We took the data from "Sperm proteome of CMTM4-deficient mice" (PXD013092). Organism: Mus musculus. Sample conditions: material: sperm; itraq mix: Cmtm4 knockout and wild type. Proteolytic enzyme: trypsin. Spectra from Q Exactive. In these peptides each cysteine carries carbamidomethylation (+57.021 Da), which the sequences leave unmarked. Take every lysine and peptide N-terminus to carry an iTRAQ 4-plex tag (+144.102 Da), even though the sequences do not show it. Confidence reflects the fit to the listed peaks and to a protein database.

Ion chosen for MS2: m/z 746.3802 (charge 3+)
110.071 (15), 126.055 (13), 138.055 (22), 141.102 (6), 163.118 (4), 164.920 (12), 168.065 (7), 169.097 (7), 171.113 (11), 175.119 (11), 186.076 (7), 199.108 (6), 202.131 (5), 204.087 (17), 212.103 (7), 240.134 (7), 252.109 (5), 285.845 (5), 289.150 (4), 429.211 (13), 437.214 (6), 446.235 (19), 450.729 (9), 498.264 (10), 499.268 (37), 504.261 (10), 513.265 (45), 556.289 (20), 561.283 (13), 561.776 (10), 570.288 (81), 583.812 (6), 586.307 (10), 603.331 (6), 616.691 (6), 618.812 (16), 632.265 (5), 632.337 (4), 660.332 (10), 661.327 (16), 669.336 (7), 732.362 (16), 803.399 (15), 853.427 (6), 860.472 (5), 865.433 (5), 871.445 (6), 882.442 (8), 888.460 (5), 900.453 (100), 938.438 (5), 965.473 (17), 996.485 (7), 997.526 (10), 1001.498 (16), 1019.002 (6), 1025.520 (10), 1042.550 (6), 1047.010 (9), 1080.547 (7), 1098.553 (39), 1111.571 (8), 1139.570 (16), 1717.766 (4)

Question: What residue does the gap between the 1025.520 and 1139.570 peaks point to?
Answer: The step is 114.050; asparagine (N) has residue mass 114.043 and matches it.

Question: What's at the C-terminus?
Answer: Arginine (R).

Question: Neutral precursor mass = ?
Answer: 2236.119 Da. Working: subtract the proton mass 1.00728 from the m/z, then multiply by 3.

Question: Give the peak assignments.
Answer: y1 +R = 175.119; y4 +PSS = 446.235; y6 +SQ = 661.327; y7 +A = 732.362; y8 +A = 803.399; y9 +P = 900.453; y9^2 = 450.729; y10 +T = 1001.498; y11 +P = 1098.553; b1 +G = 202.131; b5 = 603.331; b8 +PTS = 888.460; b9 +H = 1025.520; b9^2 = 513.265; b10 +N = 1139.570; b10^2 = 570.288; b11^2 +P = 618.812; b12^2 +T = 669.336; y4-NH3 = 429.211; y9-H2O = 882.442; y11-H2O = 1080.547; b5-NH3 = 586.307; b8-NH3 = 871.445; b9-H2O^2 = 504.261; b10-H2O^2 = 561.283; b10-NH3^2 = 561.776; b12-H2O^2 = 660.332; a8 = 860.472; a9 = 997.526; a10 = 1111.571; internal-PA-CO = 141.102; internal-PA = 169.097; internal-PT-CO = 171.113; internal-PT = 199.108; internal-NP = 212.103; internal-PAA = 240.134; internal-HN = 252.109; immonium H = 110.071

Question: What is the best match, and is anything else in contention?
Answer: GASSRPTSHNPTPAASQPSSR (prob. 90%)

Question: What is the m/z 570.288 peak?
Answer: Peak at m/z 570.288, assigned b10^2: the first 10 residues (GASSRPTSHN), charge 2+.